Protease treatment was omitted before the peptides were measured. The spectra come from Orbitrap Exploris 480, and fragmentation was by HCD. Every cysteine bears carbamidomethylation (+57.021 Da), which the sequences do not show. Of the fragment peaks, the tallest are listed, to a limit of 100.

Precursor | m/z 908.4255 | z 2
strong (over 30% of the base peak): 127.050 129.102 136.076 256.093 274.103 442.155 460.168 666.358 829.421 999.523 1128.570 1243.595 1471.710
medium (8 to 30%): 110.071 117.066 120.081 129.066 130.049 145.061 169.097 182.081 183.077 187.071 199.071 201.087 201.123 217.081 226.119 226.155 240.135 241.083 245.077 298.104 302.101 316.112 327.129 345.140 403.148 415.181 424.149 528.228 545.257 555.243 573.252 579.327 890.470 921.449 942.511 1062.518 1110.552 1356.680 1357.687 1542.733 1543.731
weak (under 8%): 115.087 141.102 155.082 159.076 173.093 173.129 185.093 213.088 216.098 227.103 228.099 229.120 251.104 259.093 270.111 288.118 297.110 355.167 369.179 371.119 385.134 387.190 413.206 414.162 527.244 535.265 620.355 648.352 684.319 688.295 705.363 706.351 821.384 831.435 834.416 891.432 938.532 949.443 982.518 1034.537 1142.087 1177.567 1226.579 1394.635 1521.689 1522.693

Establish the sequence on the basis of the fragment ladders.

Precursor neutral mass is 1814.836 Da (m/z 908.4255, charge state 2+).

y ladder as read from the C-terminus, with water plus a proton (19.018) as the base:
y1 182.081: +163.063 = Y
y? 579.327: +397.246 = a gap of unknown composition
y? 666.358: +87.031 = S
y? 829.421: +163.063 = Y
y? 942.511: +113.090 = L/I
y? 999.523: +57.012 = G
y? 1128.570: +129.047 = E
y? 1243.595: +115.025 = D
y? 1356.680: +113.085 = L/I
y? 1471.710: +115.030 = D
y? 1542.733: +71.023 = A
Delta mass, final y ion to intact peptide (MH+): 273.11 = a gap, perhaps C(+57.02) + L/I, or S + W

b ions, from the N-terminus, starting at a proton (1.007):
b2 145.061: +144.054 = a gap, perhaps G + S
b3 274.103: +129.042 = E
b4 345.140: +71.037 = A
b5 460.168: +115.028 = D
b6 573.252: +113.084 = L/I
b? 1521.689: +948.437 = a gap of unknown composition
The whole peptide (MH+ - H2O) lies 276.14 above the last b ion, matching a gap, perhaps L/I + Y

Joining the ladders at b 1521.689 and y 579.327: 284.16 = a gap, perhaps Q + R
Joining the ladders at b 1521.689 and y 182.081: 113.08 = L/I

Sequence with mass gaps: <144.054>EADLDEGLYS<284.16>LY. L = Leu or Ile.

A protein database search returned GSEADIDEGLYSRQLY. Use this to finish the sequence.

The gap of 144.054 is GS, calculated 144.053.
The gap of 284.16 is RQ, calculated 284.160.
The peptide's calculated mass is 1814.832 Da.

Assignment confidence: very high
Peak assignments: 117.066 [a2], 127.050 [b2-H2O], 136.076 [Imm-Y], 145.061 [b2], 159.076 [AD-CO internal], 173.093 [EA-CO internal], 182.081 [y1], 183.077 [EA-H2O internal], 187.071 [AD internal], 199.071 [SE-H2O internal], 201.087 [EA internal], 201.123 [DI-CO internal], 217.081 [SE internal], 229.120 [DI internal], 245.077 [DE internal], 251.104 [YS internal], 256.093 [b3-H2O], 270.111 [SEA-H2O internal], 274.103 [b3], 288.118 [SEA internal], 298.104 [EAD-H2O internal], 302.101 [DEG internal], 316.112 [EAD internal], 327.129 [b4-H2O], 345.140 [b4], 403.148 [SEAD internal], 415.181 [ADID internal], 442.155 [b5-H2O], 460.168 [b5], 535.265 [YSRQ internal], 545.257 [a6], 555.243 [b6-H2O], 573.252 [b6], 579.327 [y4], 648.352 [y5-H2O], 666.358 [y5], 829.421 [y6], 942.511 [y7], 999.523 [y8], 1110.552 [y9-H2O], 1128.570 [y9], 1226.579 [y10-NH3], 1243.595 [y10], 1356.680 [y11], 1357.687 [y11 M+1], 1471.710 [y12], 1521.689 [b14], 1522.693 [b14 M+1], 1542.733 [y13], 1543.731 [y13 M+1]